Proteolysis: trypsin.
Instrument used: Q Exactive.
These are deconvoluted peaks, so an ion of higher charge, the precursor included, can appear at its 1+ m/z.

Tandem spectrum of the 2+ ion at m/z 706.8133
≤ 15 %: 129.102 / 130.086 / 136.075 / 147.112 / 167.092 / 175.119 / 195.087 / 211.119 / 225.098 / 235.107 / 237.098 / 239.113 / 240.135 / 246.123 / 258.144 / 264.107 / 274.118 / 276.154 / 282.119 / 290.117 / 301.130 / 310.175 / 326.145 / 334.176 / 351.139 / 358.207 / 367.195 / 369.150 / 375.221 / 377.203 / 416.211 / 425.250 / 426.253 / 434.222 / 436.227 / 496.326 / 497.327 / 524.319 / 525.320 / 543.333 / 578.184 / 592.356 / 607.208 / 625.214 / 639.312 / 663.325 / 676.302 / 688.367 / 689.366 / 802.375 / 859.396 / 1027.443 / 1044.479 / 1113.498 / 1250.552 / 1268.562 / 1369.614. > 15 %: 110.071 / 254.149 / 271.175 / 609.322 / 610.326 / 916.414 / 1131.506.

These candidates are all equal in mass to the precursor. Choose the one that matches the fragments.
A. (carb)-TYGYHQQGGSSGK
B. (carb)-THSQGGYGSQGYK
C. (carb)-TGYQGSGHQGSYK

Choose B, (carb)-THSQGGYGSQGYK.

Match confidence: highly likely, 90%
Ions assigned: immonium H = 110.071, y1-H2O = 129.102, y1-NH3 = 130.086, immonium Y = 136.075, y1 = 147.112, b2-H2O = 264.107, b2 = 282.119, y2 = 310.175, b3-H2O = 351.139, y3 = 367.195, b3 = 369.150, y6 = 639.312, y7 = 802.375, y8 = 859.396, y9 = 916.414, y10-NH3 = 1027.443, y10 = 1044.479, y11-H2O = 1113.498, y11 = 1131.506, y12-H2O = 1250.552, y12 = 1268.562